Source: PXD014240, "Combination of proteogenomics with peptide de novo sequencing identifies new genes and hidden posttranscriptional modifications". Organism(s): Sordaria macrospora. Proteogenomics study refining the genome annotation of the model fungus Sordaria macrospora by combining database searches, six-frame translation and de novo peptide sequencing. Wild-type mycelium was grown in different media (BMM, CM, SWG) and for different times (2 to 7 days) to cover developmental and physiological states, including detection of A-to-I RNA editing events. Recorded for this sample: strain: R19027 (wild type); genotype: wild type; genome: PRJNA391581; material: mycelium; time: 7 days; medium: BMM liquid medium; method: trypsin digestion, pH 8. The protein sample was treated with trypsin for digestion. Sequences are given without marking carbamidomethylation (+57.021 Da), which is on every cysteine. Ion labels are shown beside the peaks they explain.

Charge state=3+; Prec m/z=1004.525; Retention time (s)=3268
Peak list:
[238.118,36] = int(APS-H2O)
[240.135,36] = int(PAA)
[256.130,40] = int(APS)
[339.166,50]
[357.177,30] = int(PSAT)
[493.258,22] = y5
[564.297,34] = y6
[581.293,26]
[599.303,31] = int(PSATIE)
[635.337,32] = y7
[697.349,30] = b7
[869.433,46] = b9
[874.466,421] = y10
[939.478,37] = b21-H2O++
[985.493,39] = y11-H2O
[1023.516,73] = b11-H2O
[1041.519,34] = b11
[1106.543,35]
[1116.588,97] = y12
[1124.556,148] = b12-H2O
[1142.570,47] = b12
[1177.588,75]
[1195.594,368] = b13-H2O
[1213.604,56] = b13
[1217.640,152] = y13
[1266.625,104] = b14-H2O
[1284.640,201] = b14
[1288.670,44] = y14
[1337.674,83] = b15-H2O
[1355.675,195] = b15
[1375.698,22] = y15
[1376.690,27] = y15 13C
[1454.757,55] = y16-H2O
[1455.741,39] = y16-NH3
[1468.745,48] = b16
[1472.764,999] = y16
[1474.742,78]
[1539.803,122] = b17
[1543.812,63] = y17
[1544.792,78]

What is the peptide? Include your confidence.
EAEKPAATATATAAALAPSATIEPAAAATSASK
Conf.: 0.99

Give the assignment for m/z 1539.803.
m/z 1539.803 represents b17, namely the first 17 residues (EAEKPAATATATAAALA), charge 1+.

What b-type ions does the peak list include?
b7, b9, b11, b12, b13, b14, b15, b16 and b17.